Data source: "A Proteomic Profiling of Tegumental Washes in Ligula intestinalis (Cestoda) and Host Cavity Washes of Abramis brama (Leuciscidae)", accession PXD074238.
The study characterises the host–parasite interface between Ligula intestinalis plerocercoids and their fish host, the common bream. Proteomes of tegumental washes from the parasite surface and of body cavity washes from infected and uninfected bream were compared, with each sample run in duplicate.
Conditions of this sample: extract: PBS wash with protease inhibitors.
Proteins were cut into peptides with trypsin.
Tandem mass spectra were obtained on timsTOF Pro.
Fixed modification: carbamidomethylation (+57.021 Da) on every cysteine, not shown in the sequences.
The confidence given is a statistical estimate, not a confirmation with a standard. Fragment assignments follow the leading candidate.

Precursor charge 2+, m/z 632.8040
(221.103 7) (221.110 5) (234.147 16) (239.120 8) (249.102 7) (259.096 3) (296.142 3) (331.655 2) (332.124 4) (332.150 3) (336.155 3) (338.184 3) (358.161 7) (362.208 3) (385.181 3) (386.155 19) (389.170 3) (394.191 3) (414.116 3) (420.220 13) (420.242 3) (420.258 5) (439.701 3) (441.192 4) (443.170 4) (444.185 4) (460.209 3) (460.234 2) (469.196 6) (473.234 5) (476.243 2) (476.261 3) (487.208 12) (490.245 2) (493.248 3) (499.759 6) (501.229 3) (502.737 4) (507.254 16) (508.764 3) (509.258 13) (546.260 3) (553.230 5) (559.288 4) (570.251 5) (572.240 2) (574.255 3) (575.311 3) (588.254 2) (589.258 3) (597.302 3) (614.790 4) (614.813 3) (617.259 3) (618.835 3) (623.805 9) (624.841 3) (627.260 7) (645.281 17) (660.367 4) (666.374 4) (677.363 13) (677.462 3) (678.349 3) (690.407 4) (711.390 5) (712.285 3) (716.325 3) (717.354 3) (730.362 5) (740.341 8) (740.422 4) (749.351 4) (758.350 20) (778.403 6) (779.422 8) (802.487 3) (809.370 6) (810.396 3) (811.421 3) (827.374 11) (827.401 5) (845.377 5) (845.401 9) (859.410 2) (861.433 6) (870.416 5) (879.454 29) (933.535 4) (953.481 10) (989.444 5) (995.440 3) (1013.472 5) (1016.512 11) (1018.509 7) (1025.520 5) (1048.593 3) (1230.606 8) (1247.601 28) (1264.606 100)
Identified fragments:
234.147: y2 +SK
420.220: y3 +W
507.254: y4 +S
677.363: y6 +GL
778.403: y7 +T
879.454: y8 +T
1016.512: y9 +H
508.764: y9++
249.102: b2 +[-17.0265]-QH
386.155: b3 +H
487.208: b4 +T
588.254: b5 +T
645.281: b6 +G
758.350: b7 +L
845.401: b8 +S
861.433: y8-H2O
499.759: y9-H2O++
469.196: b4-H2O
570.251: b5-H2O
627.260: b6-H2O
740.341: b7-H2O
827.374: b8-H2O
1013.472: b9-H2O
221.103: a2
358.161: a3
730.362: a7
623.805: parent-H2O++
1264.606: parent
Ranking:
1) [-17.0265]-QHHTTGLSWSK: 99%
Intensity explained: 55%